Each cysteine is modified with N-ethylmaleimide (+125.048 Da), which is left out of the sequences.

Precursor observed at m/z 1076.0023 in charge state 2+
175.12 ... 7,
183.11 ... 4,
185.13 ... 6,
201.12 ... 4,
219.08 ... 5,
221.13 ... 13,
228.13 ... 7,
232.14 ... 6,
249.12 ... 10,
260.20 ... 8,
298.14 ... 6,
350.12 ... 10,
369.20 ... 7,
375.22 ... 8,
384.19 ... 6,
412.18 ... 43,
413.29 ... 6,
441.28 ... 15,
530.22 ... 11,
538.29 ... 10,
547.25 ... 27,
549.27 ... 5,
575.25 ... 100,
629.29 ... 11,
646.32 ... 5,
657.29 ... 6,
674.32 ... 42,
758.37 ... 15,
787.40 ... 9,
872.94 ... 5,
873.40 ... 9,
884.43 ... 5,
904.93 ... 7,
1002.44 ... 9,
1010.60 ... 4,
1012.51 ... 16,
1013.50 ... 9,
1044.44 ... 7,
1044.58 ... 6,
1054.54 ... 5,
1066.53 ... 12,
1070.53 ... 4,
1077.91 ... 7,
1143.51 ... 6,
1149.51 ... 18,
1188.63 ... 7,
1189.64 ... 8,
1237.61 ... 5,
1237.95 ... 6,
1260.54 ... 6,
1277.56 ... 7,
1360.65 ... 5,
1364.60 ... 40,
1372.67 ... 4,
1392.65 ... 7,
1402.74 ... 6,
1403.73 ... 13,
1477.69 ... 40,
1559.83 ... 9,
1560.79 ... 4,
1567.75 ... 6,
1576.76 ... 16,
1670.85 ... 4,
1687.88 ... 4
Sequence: (+26)-VGDNYVLSQFEDGYYDLK
Reliability: probable, 90%
Modifications: an acetaldehyde adduct on the N-terminus
Calculated monoisotopic mass: 2149.9844 Da
Bond coverage: 14 of 17
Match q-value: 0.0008
Protein: alpha-glucosidase (CD98hc, A0A0B4KGE4)
Location: 302-319
Protein's organism: Drosophila melanogaster
Observed mass: 2149.990 Da
Peaks accounted for: y2 (260.20), y3 (375.22), y4 (538.29), y6 (758.37), y7 (873.40), y8 (1002.44), y9 (1149.51), y10 (1277.56), y11 (1364.60), y12 (1477.69), y13 (1576.76), b2 (183.11), b3 (298.14), b4 (412.18), b5 (575.25), b6 (674.32), b7 (787.40), y10-NH3 (1260.54), b6-NH3 (657.29), a4 (384.19), a5 (547.25), a6 (646.32), int LS (201.12)

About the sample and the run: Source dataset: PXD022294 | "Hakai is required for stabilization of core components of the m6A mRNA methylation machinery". The sample under study is from Drosophila melanogaster. Sample conditions: strain: S2R+; material: cells; silac mix: Hakai knockdown (heavy) vs lacZ control knockdown (light), forward. Proteolytic enzyme: trypsin. The fragmentation method was HCD, and the measurements were made on Q Exactive Plus.